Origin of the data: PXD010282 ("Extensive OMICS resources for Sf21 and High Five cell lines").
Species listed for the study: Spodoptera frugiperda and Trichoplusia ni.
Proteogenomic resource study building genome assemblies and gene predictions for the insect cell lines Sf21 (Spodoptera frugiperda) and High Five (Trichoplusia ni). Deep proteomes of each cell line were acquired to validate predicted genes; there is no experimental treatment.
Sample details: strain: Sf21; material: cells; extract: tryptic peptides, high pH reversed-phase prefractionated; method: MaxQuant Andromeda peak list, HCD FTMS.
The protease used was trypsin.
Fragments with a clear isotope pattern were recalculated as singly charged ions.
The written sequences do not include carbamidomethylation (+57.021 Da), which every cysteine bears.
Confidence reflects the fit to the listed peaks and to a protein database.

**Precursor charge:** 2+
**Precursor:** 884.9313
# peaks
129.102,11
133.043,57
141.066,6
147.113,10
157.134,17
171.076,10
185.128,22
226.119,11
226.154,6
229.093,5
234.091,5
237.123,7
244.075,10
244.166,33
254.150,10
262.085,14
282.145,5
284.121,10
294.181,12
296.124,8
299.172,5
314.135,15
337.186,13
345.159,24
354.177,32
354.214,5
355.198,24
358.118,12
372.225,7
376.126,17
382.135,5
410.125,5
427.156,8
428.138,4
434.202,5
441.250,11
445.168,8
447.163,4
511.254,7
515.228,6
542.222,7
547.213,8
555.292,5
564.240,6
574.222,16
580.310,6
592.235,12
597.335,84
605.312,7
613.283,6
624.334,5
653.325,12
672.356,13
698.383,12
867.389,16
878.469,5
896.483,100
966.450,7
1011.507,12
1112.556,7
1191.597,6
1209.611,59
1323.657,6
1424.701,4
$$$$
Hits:
#1 ALCTNPTDPTTPQQPK	very high
Molecular formula: C74H121N21O27S | Precursor mass error: +1.1 ppm | Matched intensity: 73% | Cleavages seen: 12 of 15 | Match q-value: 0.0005 | Precursor neutral mass: 1767.848 Da
Interpreted peaks:
896.483	y8
597.335	y5
1209.611	y11
133.043	imm C(cam)
244.166	y2
354.177	int(PQQ)
345.159	b3
355.198	y3-17
185.128	b2
376.126	int(CTN)
157.134	a2
314.135	int(PTD)
262.085	int(CT)
653.325	y12-18^2
358.118	int(CTN-18)
1011.507	y9
698.383	y6
226.119	int(PQ)
129.102	y1-18
147.113	y1
244.075	int(CT-18)
296.124	int(PTD-18)
605.312	y11^2
1112.556	y10
372.225	y3
1323.657	y12
1191.597	y11-18
613.283	int(PTDPTT)
226.154	y2-18
580.310	y5-17
878.469	y8-18
234.091	int(CT-28)
354.214	y3-18
1424.701	y13